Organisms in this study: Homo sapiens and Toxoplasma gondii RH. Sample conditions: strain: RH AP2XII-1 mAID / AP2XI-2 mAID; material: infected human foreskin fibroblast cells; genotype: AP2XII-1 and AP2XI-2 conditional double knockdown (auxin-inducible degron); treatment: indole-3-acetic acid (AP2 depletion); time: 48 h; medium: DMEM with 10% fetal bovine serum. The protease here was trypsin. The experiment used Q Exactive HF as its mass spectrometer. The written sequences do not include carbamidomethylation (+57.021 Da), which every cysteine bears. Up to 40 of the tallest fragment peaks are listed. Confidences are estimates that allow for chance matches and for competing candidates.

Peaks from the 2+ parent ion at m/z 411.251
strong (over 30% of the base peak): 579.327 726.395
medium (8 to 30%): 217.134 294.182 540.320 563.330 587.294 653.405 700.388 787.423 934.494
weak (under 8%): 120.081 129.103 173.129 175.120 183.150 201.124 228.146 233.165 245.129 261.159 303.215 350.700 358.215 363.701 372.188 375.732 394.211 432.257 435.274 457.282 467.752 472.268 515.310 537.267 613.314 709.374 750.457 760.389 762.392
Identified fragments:
120.081 immonium F
129.103 y1-H2O
294.182 y2
375.732 y6²⁺
540.320 y4
653.405 y5
750.457 y6
Call: APIFVFK - secure, 99%
Calculated mass: 820.4847 Da
Cleavages seen: 4 of 6
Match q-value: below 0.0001
Source protein: Arsenite-resistance protein 2 (BN1205_014150, A0A125YPX7)
Species: Toxoplasma gondii
Observed mass: 820.487 Da
Order taken from the database: F4-V5, F6-K7